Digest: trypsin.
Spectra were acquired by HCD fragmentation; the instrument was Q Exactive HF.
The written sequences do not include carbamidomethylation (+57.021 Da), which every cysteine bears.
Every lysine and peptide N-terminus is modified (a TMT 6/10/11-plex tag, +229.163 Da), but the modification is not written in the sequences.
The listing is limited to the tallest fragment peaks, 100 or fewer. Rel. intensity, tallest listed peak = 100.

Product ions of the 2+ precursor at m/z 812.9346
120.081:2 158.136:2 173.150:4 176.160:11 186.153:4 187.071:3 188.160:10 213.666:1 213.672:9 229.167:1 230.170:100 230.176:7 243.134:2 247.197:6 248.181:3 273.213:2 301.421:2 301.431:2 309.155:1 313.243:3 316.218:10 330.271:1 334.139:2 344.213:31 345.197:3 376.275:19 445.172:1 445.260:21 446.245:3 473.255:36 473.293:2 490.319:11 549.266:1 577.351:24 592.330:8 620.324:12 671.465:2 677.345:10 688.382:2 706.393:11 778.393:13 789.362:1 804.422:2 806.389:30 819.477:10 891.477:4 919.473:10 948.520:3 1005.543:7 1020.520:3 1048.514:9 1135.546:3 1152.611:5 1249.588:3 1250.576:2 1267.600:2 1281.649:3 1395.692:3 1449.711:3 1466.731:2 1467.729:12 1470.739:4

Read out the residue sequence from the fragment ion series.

The precursor, m/z 812.9346 with charge state 2+, has neutral mass 1623.855 Da.

y ladder (C-terminus first), start = water + proton (19.018):
y1 376.275: +357.257 = K(+229.16)
y2 490.319: +114.044 = N
y3 577.351: +87.032 = S
y4 706.393: +129.042 = E
y5 819.477: +113.084 = L/I
y6 948.520: +129.043 = E
y7 1005.543: +57.023 = G
y8 1152.611: +147.068 = F
y9 1281.649: +129.038 = E
MH+ exceeds the last y ion by 343.21, corresponding to N with the terminal +229.16

b series, read from the N-terminus, starting from a proton (1.007):
b1 344.213: +343.206 = N with the terminal +229.16
b2 473.255: +129.042 = E
b3 620.324: +147.069 = F
b4 677.345: +57.021 = G
b5 806.389: +129.044 = E
b6 919.473: +113.084 = L/I
b7 1048.514: +129.041 = E
b8 1135.546: +87.032 = S
b9 1249.588: +114.042 = N
Spacing between the final b ion and MH+ minus water: 357.26 = K(+229.16)

NEFGELESNK matches; calculated mass 1623.851 Da. The mass differences alone cannot distinguish L from I.

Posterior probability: 0.99
Annotated peaks:
F immonium 120.081
int GE 187.071
intact tag 230.170
int EL 243.134
a1 316.218
int EFG 334.139
b1 344.213
y1 376.275
a2 445.260
b2 473.255
y2-NH3 473.293
y2 490.319
y3 577.351
a3 592.330
b3 620.324
b4 677.345
y4-H2O 688.382
y4 706.393
a5 778.393
b5-NH3 789.362
precursor-NH3^2 804.422
b5 806.389
y5 819.477
a6 891.477
b6 919.473
y6 948.520
y7 1005.543
a7 1020.520
b7 1048.514
b8 1135.546
y8 1152.611
b9 1249.588
y9 1281.649